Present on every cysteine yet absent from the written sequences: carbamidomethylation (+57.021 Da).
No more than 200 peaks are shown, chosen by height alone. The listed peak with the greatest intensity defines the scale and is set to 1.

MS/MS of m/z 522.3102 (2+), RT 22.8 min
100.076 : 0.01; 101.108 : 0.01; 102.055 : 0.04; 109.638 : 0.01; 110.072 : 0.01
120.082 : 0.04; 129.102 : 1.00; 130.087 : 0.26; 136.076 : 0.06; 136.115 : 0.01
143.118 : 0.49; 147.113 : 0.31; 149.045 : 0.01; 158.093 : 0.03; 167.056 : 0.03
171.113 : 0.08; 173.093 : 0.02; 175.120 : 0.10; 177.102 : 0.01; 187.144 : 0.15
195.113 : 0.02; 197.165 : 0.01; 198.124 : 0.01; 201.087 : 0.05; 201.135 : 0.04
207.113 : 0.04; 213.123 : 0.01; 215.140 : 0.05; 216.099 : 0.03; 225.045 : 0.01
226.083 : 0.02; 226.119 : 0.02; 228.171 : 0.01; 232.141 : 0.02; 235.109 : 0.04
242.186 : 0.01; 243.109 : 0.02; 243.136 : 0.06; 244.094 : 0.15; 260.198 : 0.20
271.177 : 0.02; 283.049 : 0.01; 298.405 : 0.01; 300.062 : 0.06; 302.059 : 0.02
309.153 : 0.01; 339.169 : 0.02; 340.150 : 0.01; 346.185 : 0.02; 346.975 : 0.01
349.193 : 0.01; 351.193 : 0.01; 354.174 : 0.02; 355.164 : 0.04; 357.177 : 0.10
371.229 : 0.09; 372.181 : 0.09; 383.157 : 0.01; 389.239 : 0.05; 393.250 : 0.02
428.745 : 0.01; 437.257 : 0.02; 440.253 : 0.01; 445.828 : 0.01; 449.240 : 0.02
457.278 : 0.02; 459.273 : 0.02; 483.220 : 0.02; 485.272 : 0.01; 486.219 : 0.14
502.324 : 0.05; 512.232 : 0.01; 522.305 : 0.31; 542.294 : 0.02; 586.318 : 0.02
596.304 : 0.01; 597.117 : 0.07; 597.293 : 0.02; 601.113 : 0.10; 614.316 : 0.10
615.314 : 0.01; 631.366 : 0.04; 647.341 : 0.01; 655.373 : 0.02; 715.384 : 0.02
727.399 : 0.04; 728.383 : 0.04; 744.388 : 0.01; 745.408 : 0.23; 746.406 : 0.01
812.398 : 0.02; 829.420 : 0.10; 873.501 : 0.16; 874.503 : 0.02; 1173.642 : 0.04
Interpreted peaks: 101.108 K immonium, 102.055 E immonium, 129.102 y1-18, 130.087 y1-17, 143.118 a2, 147.113 y1, 171.113 b2, 198.124 b4-18^2, 242.186 y2-18, 260.198 y2, 339.169 internal-NEI-18, 357.177 internal-NEI, 371.229 y3-18, 389.239 y3, 428.745 y7-17^2, 437.257 y7^2, 440.253 b8-18^2, 485.272 internal-KNEI, 486.219 internal-NEIE, 502.324 y4, 522.305 precursor^2, 542.294 b5, 631.366 y5, 655.373 b6, 727.399 y6-18, 728.383 y6-17, 745.408 y6, 746.406 y6 13C, 873.501 y7, 874.503 y7 13C
Best match: AVKNEIEIK
Estimated probability: 0.50
Next best: AVKNEIELK - 0.50
Precursor neutral mass: 1042.606 Da

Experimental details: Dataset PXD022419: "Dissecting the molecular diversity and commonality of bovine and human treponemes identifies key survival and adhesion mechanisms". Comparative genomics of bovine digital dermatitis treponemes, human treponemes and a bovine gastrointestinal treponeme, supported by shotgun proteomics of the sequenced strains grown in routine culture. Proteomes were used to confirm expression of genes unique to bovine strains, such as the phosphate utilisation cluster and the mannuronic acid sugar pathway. Sample conditions: material: cell pellet. The proteins were cleaved with trypsin. The mass spectrometer used for acquisition was Q Exactive.